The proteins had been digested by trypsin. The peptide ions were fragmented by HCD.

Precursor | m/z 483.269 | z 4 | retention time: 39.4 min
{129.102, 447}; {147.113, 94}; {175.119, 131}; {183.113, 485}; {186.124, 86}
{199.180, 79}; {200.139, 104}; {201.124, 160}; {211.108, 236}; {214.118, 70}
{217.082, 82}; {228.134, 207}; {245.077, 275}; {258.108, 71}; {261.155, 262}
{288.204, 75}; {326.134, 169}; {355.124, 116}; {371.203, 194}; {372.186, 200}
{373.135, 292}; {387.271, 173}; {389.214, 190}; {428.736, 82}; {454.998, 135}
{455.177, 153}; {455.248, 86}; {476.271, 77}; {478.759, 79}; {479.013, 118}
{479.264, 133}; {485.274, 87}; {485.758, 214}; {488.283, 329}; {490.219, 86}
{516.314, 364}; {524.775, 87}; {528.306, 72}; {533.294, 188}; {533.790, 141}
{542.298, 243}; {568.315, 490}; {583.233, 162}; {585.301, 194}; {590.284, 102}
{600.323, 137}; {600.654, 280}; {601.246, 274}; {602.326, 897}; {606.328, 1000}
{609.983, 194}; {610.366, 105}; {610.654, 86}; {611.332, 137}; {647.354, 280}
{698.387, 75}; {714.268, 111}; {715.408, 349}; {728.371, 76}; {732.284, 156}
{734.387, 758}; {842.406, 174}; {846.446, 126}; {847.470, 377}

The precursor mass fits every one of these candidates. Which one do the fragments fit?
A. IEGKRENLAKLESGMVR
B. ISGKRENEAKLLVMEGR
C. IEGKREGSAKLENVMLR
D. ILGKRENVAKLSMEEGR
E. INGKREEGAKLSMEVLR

E; INGKREEGAKLSMEVLR.

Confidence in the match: very high
Ion assignments:
- 606.328: y16+++
- 734.387: y6
- 568.315: y15+++
- 183.113: internal LS-H2O
- 847.470: y7
- 516.314: y4
- 488.283: y8++
- 647.354: y5
- 542.298: b10++
- 211.108: b2-NH3
- 228.134: b2
- 533.294: b10-H2O++
- 387.271: y3
- 201.124: internal LS
- 533.790: b10-NH3++
- 454.998: y16++++
- 479.264: p-NH3++++ iso1
- 175.119: y1
- 479.013: p-NH3++++
- 200.139: a2
- 186.124: internal GK
- 455.248: y16++++ iso1
- 698.387: b6
- 288.204: y2
- 258.108: internal EGA